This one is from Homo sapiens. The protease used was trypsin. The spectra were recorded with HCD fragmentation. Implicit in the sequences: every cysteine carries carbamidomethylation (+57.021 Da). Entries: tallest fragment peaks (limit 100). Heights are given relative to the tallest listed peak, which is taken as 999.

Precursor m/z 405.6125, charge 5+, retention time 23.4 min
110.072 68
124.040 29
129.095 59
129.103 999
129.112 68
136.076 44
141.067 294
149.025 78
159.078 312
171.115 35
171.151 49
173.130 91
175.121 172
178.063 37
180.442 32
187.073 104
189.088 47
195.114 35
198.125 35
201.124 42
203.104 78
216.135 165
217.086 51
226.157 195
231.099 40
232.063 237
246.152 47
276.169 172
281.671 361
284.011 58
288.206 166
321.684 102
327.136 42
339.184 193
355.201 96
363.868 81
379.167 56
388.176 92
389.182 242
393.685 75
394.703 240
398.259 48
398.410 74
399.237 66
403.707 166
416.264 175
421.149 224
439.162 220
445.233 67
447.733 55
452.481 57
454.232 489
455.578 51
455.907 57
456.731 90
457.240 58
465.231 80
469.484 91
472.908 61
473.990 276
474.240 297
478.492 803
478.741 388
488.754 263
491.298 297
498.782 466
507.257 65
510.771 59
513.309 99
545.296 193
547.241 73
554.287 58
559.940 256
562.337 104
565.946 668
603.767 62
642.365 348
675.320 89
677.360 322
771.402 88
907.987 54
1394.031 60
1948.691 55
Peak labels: 175.121 y1+ +R, 276.169 y2+ +T, 491.298 y4+ +SK, 246.152 y4++, 562.337 y5+ +A, 281.671 y5++, 677.360 y6+ +D, 339.184 y6++, 403.707 y7++ +E, 454.232 y8++ +T, 510.771 y9++ +L, 554.287 y10++ +S, 455.578 y12+++ +KE, 565.946 y15+++ +SED, 201.124 b2+ +LS, 545.296 b5+ +KSE, 394.703 y7-H2O++, 771.402 b7-NH3+, 173.130 a2+
Peptide: LSKSEDKESLTEDASKTR
Confidence: 99%
Elemental formula: C82H142N24O35
Precursor mass error: +9.5 ppm
Share of listed intensity explained: 29%
Bond coverage: 13 of 17
Order not fixed by the main ion series: L1-S2, S4-E5, K7-E8, S15-K16